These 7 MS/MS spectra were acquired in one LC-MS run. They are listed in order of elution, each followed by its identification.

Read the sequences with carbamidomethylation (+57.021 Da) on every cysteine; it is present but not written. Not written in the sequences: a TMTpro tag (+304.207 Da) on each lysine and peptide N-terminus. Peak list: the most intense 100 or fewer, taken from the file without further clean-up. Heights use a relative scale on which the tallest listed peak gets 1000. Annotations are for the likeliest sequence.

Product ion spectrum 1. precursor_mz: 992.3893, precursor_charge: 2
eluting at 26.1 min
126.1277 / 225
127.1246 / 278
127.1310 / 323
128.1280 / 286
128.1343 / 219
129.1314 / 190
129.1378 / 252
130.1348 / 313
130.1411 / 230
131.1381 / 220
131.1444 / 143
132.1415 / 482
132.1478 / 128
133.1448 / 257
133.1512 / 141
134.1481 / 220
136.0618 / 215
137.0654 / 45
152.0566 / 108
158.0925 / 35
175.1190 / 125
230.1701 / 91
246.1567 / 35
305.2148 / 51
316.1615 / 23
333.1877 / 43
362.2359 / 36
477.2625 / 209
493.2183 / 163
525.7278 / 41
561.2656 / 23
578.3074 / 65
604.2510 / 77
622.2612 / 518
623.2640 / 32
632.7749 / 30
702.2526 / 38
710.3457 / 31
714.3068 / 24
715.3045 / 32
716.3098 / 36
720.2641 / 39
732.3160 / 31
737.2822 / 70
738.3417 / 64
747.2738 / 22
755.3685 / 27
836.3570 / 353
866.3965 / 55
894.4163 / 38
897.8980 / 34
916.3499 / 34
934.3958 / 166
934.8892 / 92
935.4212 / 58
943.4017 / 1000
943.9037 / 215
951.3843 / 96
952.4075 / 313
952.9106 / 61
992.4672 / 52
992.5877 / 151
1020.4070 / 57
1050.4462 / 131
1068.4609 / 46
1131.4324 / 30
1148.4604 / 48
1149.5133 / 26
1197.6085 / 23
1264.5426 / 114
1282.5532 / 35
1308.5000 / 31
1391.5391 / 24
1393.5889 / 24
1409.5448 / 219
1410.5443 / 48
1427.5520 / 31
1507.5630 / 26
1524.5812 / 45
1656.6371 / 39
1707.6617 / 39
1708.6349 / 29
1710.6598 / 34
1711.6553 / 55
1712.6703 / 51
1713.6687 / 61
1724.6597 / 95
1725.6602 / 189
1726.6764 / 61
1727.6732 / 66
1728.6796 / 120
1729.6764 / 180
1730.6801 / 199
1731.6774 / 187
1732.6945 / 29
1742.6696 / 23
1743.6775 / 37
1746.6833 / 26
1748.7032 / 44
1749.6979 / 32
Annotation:
175.1190,y1 +R
246.1567,y2 +A
333.1877,y3 +S
493.2183,y4 +C
622.2612,y5 +E
737.2822,y6 +D
836.3570,y7 +V
951.3843,y8 +D
362.2359,b1 +G
477.2625,b2 +D
578.3074,b3 +T
738.3417,b4 +C
866.3965,b5 +Q
158.0925,y1-NH3
316.1615,y3-NH3
604.2510,y5-H2O
720.2641,y6-NH3
1020.4070,y9-H3PO4
1148.4604,y10-H3PO4
1308.5000,y11-H3PO4
1409.5448,y12-H3PO4
1524.5812,y13-H3PO4
935.4212,b6-H3PO4
1050.4462,b7-H3PO4
1149.5133,b8-H3PO4
1264.5426,b9-H3PO4
1393.5889,b10-H3PO4
710.3457,a4
943.4017,prec-H3PO4^2+
305.2148,intact tag
126.1277,reporter ion
127.1246,reporter ion
127.1310,reporter ion
128.1280,reporter ion
128.1343,reporter ion
129.1314,reporter ion
129.1378,reporter ion
130.1348,reporter ion
130.1411,reporter ion
131.1381,reporter ion
131.1444,reporter ion
132.1415,reporter ion
132.1478,reporter ion
133.1448,reporter ion
133.1512,reporter ion
134.1481,reporter ion
623.2640,y5 isotope
943.9037,prec-H3PO4^2+ isotope
1410.5443,y12-H3PO4 isotope
Shortlist:
1. GDTCQS[Phospho]DVDECSAR 0.99
Backbone bonds with an ion: 13 of 13; Stretches of unproven order: none

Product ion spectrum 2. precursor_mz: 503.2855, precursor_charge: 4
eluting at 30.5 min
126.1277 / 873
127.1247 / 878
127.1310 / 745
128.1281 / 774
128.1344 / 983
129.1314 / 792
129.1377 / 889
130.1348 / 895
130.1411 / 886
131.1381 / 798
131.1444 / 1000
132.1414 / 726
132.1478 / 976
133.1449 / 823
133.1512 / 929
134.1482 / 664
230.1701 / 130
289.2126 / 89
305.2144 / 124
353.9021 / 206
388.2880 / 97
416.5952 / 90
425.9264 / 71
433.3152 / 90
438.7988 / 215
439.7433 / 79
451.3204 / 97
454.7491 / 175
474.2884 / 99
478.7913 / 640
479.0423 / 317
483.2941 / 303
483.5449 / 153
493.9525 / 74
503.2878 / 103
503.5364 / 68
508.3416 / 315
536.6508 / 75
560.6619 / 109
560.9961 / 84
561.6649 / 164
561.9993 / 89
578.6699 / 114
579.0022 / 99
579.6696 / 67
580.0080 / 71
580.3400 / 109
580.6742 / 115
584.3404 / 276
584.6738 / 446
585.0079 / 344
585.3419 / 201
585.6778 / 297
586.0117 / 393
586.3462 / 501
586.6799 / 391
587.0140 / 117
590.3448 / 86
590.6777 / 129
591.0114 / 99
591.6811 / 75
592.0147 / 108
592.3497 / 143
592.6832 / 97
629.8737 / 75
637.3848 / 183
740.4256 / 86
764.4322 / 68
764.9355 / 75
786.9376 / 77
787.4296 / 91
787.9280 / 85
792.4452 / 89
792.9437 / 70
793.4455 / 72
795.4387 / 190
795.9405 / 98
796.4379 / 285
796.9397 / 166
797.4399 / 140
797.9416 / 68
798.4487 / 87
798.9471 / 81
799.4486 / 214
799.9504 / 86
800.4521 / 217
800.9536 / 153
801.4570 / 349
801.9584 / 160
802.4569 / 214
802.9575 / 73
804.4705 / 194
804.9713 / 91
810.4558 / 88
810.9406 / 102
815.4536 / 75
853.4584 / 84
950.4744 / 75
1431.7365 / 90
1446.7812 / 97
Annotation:
451.3204,y1 +K
508.3416,y2 +G
637.3848,y3 +E
853.4584,y5 +SE
438.7988,b2-NH3^2+
478.7913,prec-H3PO4^4+
503.2878,prec^4+
305.2144,intact tag
126.1277,reporter ion
127.1247,reporter ion
127.1310,reporter ion
128.1281,reporter ion
128.1344,reporter ion
129.1314,reporter ion
129.1377,reporter ion
130.1348,reporter ion
130.1411,reporter ion
131.1381,reporter ion
131.1444,reporter ion
132.1414,reporter ion
132.1478,reporter ion
133.1449,reporter ion
133.1512,reporter ion
134.1482,reporter ion
479.0423,prec-H3PO4^4+ isotope
503.5364,prec^4+ isotope
Shortlist:
1. RKPS[Phospho]SEEGK 0.95
Backbone bonds with an ion: 4 of 8; Stretches of unproven order: R1-S4, S5-E6

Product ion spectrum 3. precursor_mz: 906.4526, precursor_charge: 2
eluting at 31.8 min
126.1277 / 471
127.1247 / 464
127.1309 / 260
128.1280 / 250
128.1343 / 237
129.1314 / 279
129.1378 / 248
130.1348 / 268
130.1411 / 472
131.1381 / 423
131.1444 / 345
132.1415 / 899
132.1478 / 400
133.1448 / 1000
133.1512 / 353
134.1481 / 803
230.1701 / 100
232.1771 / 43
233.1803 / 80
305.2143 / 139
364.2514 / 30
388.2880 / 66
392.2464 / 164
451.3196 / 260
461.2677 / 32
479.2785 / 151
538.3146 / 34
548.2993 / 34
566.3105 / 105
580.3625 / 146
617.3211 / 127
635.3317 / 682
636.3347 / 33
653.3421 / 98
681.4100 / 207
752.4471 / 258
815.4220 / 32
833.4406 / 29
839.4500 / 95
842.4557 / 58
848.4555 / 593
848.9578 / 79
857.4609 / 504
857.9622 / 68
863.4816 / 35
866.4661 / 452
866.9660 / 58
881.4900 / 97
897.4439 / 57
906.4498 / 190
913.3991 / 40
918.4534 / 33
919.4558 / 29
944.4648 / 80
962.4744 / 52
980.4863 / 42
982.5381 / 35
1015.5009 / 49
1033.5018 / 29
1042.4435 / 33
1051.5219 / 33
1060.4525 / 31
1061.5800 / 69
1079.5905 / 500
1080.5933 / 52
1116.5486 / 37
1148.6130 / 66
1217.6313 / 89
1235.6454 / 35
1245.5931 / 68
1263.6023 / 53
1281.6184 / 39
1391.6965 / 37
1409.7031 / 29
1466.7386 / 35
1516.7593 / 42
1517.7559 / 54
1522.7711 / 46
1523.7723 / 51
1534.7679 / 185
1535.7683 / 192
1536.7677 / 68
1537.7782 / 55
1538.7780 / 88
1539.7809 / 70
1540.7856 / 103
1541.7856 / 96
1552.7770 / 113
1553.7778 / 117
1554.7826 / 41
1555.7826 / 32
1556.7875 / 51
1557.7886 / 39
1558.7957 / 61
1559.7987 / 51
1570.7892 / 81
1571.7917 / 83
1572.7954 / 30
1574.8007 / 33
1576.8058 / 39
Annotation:
451.3196,y1 +K
580.3625,y2 +E
681.4100,y3 +T
752.4471,y4 +A
881.4900,y5 +E
982.5381,y6 +T
1079.5905,y7 +P
392.2464,b1 +S
479.2785,b2 +S
566.3105,b3 +S
1060.4525,b7
863.4816,y5-H2O
1061.5800,y7-H2O
1148.6130,y8-H3PO4
1235.6454,y9-H3PO4
461.2677,b2-H2O
548.2993,b3-H2O
635.3317,b4-H3PO4
913.3991,b6-H2O
962.4744,b7-H3PO4
1042.4435,b7-H2O
1263.6023,b10-H3PO4
364.2514,a1
538.3146,a3
857.4609,prec-H3PO4^2+
897.4439,prec-H2O^2+
906.4498,prec^2+
305.2143,intact tag
126.1277,reporter ion
127.1247,reporter ion
127.1309,reporter ion
128.1280,reporter ion
128.1343,reporter ion
129.1314,reporter ion
129.1378,reporter ion
130.1348,reporter ion
130.1411,reporter ion
131.1381,reporter ion
131.1444,reporter ion
132.1415,reporter ion
132.1478,reporter ion
133.1448,reporter ion
133.1512,reporter ion
134.1481,reporter ion
636.3347,b4-H3PO4 isotope
857.9622,prec-H3PO4^2+ isotope
1080.5933,y7 isotope
Shortlist:
1. SSSS[Phospho]PTEATEK 0.99
Backbone bonds with an ion: 10 of 10; Stretches of unproven order: none

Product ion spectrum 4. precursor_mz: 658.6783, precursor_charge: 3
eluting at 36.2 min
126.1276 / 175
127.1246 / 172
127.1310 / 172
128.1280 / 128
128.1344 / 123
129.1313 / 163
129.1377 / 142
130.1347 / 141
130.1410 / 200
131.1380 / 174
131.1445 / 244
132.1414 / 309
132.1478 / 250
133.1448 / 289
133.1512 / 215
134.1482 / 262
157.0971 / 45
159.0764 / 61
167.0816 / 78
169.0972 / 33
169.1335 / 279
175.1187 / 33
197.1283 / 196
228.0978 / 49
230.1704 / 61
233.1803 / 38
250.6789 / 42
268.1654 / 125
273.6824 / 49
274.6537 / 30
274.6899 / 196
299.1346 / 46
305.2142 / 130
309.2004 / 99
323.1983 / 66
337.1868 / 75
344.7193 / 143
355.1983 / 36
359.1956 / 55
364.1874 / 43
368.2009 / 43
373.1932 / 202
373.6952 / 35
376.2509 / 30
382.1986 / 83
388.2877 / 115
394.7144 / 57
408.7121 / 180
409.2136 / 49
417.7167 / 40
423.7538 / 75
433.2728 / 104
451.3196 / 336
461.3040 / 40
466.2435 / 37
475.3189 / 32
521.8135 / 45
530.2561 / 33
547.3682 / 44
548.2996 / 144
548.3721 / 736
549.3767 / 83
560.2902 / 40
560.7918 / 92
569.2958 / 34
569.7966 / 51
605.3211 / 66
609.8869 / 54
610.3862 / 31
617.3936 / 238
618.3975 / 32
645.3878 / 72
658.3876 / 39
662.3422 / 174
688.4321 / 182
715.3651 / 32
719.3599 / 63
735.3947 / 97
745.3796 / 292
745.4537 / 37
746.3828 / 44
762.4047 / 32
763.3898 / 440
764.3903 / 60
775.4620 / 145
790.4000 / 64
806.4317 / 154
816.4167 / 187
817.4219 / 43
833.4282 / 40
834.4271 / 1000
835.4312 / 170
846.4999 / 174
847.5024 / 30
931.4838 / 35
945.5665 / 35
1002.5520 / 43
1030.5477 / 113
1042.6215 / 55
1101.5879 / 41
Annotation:
451.3196,y1 +K
548.3721,y2 +P
274.6899,y2^2+
715.3651,y3 +S[Phospho]
433.2728,b1 +Q
548.2996,b2 +D
605.3211,b3 +G
662.3422,b4 +G
763.3898,b5 +T
834.4271,b6 +A
931.4838,b7 +P
1030.5477,b8 +V
1101.5879,b9 +A
617.3936,y3-H3PO4
309.2004,y3-H3PO4^2+
688.4321,y4-H3PO4
344.7193,y4-H3PO4^2+
775.4620,y5-H3PO4
846.4999,y6-H3PO4
423.7538,y6-H3PO4^2+
945.5665,y7-H3PO4
1042.6215,y8-H3PO4
521.8135,y8-H3PO4^2+
745.3796,b5-H2O
816.4167,b6-H2O
735.3947,a5
806.4317,a6
1002.5520,a8
159.0764,internal GT
169.0972,internal AP
169.1335,internal PV-CO
197.1283,internal PV
268.1654,internal APV
355.1983,internal PVAS
305.2142,intact tag
126.1276,reporter ion
127.1246,reporter ion
127.1310,reporter ion
128.1280,reporter ion
128.1344,reporter ion
129.1313,reporter ion
129.1377,reporter ion
130.1347,reporter ion
130.1410,reporter ion
131.1380,reporter ion
131.1445,reporter ion
132.1414,reporter ion
132.1478,reporter ion
133.1448,reporter ion
133.1512,reporter ion
134.1482,reporter ion
549.3767,y2 isotope
618.3975,y3-H3PO4 isotope
746.3828,b5-H2O isotope
764.3903,b5 isotope
817.4219,b6-H2O isotope
835.4312,b6 isotope
847.5024,y6-H3PO4 isotope
Shortlist:
1. QDGGTAPVASAS[Phospho]PK 0.99
Backbone bonds with an ion: 12 of 13; Stretches of unproven order: S10-A11

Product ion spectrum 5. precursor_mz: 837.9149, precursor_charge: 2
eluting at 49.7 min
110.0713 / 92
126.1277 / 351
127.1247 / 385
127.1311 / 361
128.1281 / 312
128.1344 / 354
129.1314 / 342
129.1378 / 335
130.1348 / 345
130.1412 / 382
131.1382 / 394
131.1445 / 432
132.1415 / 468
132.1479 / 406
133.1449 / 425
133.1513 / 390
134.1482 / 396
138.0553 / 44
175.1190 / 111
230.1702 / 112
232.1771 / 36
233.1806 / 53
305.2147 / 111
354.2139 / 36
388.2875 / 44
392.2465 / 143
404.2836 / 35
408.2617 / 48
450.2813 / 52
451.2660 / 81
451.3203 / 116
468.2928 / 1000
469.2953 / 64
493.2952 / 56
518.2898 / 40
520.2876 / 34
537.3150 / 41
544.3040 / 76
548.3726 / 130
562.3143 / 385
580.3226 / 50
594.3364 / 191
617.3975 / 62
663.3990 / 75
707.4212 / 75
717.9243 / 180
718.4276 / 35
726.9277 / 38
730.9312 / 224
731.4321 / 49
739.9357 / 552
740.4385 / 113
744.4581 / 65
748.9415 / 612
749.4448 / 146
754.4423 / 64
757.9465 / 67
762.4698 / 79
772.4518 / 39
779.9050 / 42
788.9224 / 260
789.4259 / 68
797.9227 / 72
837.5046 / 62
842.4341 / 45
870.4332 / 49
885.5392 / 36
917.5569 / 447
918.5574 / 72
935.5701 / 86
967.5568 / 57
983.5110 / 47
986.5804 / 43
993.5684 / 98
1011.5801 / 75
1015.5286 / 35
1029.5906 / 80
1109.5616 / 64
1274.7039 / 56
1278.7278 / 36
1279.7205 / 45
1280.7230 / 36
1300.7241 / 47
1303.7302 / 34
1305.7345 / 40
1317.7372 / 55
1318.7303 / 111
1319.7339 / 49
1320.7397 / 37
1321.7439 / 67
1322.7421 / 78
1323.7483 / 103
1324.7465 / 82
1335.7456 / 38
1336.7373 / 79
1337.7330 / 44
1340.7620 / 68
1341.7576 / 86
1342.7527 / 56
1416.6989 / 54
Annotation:
175.1190,y1 +R
468.2928,y4 +PPV
1015.5286,y9
392.2465,b1 +S
493.2952,b2 +T
870.4332,b5 +S[Phospho]PI
983.5110,b6 +I
354.2139,y3-NH3
450.2813,y4-H2O
451.2660,y4-NH3
537.3150,y5-H3PO4
594.3364,y6-H3PO4
707.4212,y7-H3PO4
917.5569,y9-H3PO4
562.3143,b3-H3PO4
772.4518,b5-H3PO4
885.5392,b6-H3PO4
1109.5616,b8-H3PO4
842.4341,a5
788.9224,prec-H3PO4^2+
305.2147,intact tag
126.1277,reporter ion
127.1247,reporter ion
127.1311,reporter ion
128.1281,reporter ion
128.1344,reporter ion
129.1314,reporter ion
129.1378,reporter ion
130.1348,reporter ion
130.1412,reporter ion
131.1382,reporter ion
131.1445,reporter ion
132.1415,reporter ion
132.1479,reporter ion
133.1449,reporter ion
133.1513,reporter ion
134.1482,reporter ion
469.2953,y4 isotope
789.4259,prec-H3PO4^2+ isotope
918.5574,y9-H3PO4 isotope
Shortlist:
1. STS[Phospho]PIIGS[Phospho]PPVR 0.99
Backbone bonds with an ion: 7 of 11; Stretches of unproven order: P4-I5, G7-S8, P9-V11

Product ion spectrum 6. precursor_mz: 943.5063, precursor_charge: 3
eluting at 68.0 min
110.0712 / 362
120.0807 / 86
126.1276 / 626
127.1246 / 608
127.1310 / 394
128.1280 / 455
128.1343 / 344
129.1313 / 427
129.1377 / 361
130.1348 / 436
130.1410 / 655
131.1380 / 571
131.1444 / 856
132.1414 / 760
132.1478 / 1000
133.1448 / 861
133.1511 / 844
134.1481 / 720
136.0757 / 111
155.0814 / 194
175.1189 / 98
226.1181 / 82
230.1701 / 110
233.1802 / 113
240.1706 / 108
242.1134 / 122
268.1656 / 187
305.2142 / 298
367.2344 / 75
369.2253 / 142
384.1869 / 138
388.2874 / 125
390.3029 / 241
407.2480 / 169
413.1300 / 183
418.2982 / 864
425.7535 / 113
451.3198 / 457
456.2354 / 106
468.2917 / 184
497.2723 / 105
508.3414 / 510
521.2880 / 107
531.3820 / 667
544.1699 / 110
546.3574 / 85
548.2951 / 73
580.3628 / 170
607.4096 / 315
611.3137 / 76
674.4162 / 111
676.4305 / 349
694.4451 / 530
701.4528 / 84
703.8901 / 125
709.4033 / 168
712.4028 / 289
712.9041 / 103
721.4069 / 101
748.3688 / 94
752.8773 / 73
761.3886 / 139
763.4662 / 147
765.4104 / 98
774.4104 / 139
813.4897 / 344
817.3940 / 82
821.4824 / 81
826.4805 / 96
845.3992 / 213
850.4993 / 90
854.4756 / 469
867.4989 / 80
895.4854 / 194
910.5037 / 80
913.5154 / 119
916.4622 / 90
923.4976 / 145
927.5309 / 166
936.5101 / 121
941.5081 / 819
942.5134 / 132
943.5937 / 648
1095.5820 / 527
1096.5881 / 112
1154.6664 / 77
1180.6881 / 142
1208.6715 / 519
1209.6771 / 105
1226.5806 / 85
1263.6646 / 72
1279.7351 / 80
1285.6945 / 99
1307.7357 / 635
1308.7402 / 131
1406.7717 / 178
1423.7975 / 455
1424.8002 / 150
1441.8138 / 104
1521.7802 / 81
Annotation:
451.3198,y1 +K
508.3414,y2 +G
607.4096,y3 +V
774.4104,y4 +S[Phospho]
456.2354,y5^2+ +H
1521.7802,y11
761.3886,y11^2+
418.2982,b1 +I
531.3820,b2 +I
694.4451,b3 +Y
854.4756,b4 +C
941.5081,b5 +S
1095.5820,b7 +PG
1208.6715,b8 +L
1307.7357,b9 +V
813.4897,y5-H3PO4
407.2480,y5-H3PO4^2+
927.5309,y6-H3PO4
1154.6664,y8-H3PO4
1423.7975,y11-H3PO4
712.4028,y11-H3PO4^2+
752.8773,y11-NH3^2+
676.4305,b3-H2O
923.4976,b5-H2O
390.3029,a1
826.4805,a4
913.5154,a5
1279.7351,a9
155.0814,internal PG
242.1134,internal SPG
268.1656,internal PGL
367.2344,internal PGLV
384.1869,internal PTAN
497.2723,internal PTANL
611.3137,internal PTANLN
110.0712,imm. H
136.0757,imm. Y
305.2142,intact tag
126.1276,reporter ion
127.1246,reporter ion
127.1310,reporter ion
128.1280,reporter ion
128.1343,reporter ion
129.1313,reporter ion
129.1377,reporter ion
130.1348,reporter ion
130.1410,reporter ion
131.1380,reporter ion
131.1444,reporter ion
132.1414,reporter ion
132.1478,reporter ion
133.1448,reporter ion
133.1511,reporter ion
134.1481,reporter ion
712.9041,y11-H3PO4^2+ isotope
942.5134,b5 isotope
1096.5881,b7 isotope
1209.6771,b8 isotope
1308.7402,b9 isotope
1424.8002,y11-H3PO4 isotope
Shortlist:
1. IIYCSPGLVPTANLNHS[Phospho]VGK 0.99
Backbone bonds with an ion: 13 of 19; Stretches of unproven order: P6-G7, P10-N15

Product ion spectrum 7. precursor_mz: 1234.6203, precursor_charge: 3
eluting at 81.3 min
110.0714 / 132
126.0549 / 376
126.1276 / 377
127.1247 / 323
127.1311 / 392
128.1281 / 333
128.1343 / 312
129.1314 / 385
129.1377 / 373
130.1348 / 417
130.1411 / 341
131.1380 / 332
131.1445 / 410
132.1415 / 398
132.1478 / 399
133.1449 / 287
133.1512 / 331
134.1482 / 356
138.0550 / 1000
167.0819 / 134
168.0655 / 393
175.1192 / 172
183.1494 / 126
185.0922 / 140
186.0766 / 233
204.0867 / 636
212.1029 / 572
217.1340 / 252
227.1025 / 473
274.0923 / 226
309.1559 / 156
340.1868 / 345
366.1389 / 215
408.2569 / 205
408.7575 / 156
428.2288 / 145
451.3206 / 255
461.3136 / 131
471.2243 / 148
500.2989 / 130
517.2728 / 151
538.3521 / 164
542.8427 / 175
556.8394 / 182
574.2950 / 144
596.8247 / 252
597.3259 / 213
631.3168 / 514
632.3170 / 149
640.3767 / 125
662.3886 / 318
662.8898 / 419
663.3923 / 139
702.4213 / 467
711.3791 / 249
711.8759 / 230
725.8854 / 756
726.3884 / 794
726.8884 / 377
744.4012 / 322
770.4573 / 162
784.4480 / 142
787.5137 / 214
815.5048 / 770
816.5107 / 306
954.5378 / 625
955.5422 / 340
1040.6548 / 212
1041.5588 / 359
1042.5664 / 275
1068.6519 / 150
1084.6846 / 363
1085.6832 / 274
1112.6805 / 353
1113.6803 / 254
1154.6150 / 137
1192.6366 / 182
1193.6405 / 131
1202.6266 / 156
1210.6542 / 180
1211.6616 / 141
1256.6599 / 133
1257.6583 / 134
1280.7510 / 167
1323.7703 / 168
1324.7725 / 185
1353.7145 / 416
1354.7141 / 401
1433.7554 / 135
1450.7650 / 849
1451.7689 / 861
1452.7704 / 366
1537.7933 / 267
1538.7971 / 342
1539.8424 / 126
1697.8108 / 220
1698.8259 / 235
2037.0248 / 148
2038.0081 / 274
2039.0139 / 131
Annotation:
175.1192,y1 +R
517.2728,y5
574.2950,y6 +G
631.3168,y7 +G
744.4012,y8 +L
954.5378,y10 +PI
1256.6599,y13 +SQS
1353.7145,y14 +P
1450.7650,y15 +P
725.8854,y15^2+
1537.7933,y16 +S
2037.0248,y20
461.3136,b1 +R
1210.6542,b8
711.3791,b10^2+ +PN
726.3884,y8-H2O
702.4213,b4-H3PO4
815.5048,b5-H3PO4
408.2569,b5-H3PO4^2+
500.2989,b7-H3PO4^2+
1112.6805,b8-H3PO4
1192.6366,b8-H2O
556.8394,b8-H3PO4^2+
596.8247,b8-H2O^2+
1323.7703,b10-H3PO4
662.3886,b10-H3PO4^2+
784.4480,b12-H3PO4^2+
167.0819,internal PS-H2O
185.0922,internal PS
212.1029,internal PN
227.1025,internal PE
309.1559,internal PNP
340.1868,internal PEL
471.2243,internal PFPE
126.1276,reporter ion
127.1247,reporter ion
127.1311,reporter ion
128.1281,reporter ion
128.1343,reporter ion
129.1314,reporter ion
129.1377,reporter ion
130.1348,reporter ion
130.1411,reporter ion
131.1380,reporter ion
131.1445,reporter ion
132.1415,reporter ion
132.1478,reporter ion
133.1449,reporter ion
133.1512,reporter ion
134.1482,reporter ion
408.7575,b5-H3PO4^2+ isotope
597.3259,b8-H2O^2+ isotope
632.3170,y7 isotope
662.8898,b10-H3PO4^2+ isotope
663.3923,b10-H3PO4^2+ 2nd isotope
711.8759,b10^2+ isotope
816.5107,b5-H3PO4 isotope
955.5422,y10 isotope
1113.6803,b8-H3PO4 isotope
1193.6405,b8-H2O isotope
1211.6616,b8 isotope
1257.6583,y13 isotope
1324.7725,b10-H3PO4 isotope
1354.7141,y14 isotope
1451.7689,y15 isotope
1452.7704,y15 2nd isotope
1538.7971,y16 isotope
Shortlist:
1. RATS[Phospho]LPSIPNPFPELCSPPSQSPILGGPSSAR 0.85
Backbone bonds with an ion: 14 of 31; Stretches of unproven order: A2-I8, P9-N10, P11-F12, P13-C16, S20-S22, P23-I24, P28-A31

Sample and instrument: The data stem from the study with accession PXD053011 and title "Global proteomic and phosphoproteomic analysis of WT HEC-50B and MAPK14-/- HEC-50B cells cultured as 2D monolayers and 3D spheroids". Species sampled: Homo sapiens. Sample details: strain: HEC-50B; material: cells; time: 12 days culture; extract: phosphopeptides (Fe-NTA enrichment); mixed conditions: wild type and MAPK14 knockout, 2D monolayer and 3D spheroid; fraction: 1. Protease: trypsin. Mass spectrometer: Orbitrap Exploris 480. Fragmentation method: HCD.